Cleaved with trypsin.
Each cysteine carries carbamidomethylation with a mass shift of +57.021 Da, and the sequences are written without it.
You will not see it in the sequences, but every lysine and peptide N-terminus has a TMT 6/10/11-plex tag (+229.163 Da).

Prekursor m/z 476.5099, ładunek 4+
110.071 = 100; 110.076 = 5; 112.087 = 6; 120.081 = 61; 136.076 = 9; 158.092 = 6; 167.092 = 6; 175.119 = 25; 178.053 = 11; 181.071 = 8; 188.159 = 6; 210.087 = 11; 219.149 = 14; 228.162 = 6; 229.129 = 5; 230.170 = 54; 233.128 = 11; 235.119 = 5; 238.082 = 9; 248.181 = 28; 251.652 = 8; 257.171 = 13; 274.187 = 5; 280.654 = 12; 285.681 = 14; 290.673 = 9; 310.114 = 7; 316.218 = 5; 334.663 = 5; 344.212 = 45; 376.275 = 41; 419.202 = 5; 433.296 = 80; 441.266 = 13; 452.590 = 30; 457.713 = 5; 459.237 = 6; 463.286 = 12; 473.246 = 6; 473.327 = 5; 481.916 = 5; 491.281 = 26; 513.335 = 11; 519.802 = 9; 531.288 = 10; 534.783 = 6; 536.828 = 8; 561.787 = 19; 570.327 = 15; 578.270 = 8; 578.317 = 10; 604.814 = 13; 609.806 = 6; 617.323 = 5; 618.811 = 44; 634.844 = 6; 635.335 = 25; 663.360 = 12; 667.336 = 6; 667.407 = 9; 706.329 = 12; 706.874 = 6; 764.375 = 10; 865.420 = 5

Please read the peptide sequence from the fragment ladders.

The neutral mass of the precursor (m/z 476.5099, 4+) is 1902.010 Da.

From a start of water plus a proton (19.018), the y ions read from the C-terminal end:
y1 376.275: +357.257 = K(+229.16)
y2 433.296: +57.021 = G
y4 667.407: +234.111 = a gap consistent with A + Y, or F + S, or H + P
End of the y ladder to MH+: 1235.61 = a gap that this step does not resolve

b series | from N-terminus | start H+ (1.007):
b1 344.212: +343.205 = N with the terminal +229.16
b2 491.281: +147.069 = F
b3 578.317: +87.036 = S
b4 635.335: +57.018 = G
b5 764.375: +129.040 = E
b6 865.420: +101.045 = T

Across the two ladders, b 865.420 to the complement of y 667.407: 371.20 = a gap that this step does not resolve

Partial sequence: NFSGET[gap 371.20][gap 234.111]GK.

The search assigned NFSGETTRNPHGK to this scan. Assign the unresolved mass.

TRN accounts for the 371.20 gap (calc. 371.192).
PH accounts for the 234.111 gap (calc. 234.112).
Whole peptide: calculated 1902.011 Da, measured 1902.010.

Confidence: 0.99
Marked peaks: immonium H 110.07; immonium R-NH3 112.09; immonium F 120.08; tag ion 230.17; internal PH 235.12; y3++ 285.68; a1+ 316.22; b1+ 344.21; y1+ 376.28; y2+ 433.30; a2+ 463.29; internal TTRN 473.25; b2+ 491.28; y7++ 519.80; b8++ 561.79; y8++ 570.33; b3+ 578.32; b9-H2O++ 609.81; b4-H2O+ 617.32; b9++ 618.81; y9++ 634.84; b4+ 635.34; y10++ 663.36; b10++ 667.34; y4+ 667.41; y11++ 706.87; b5+ 764.38; b6+ 865.42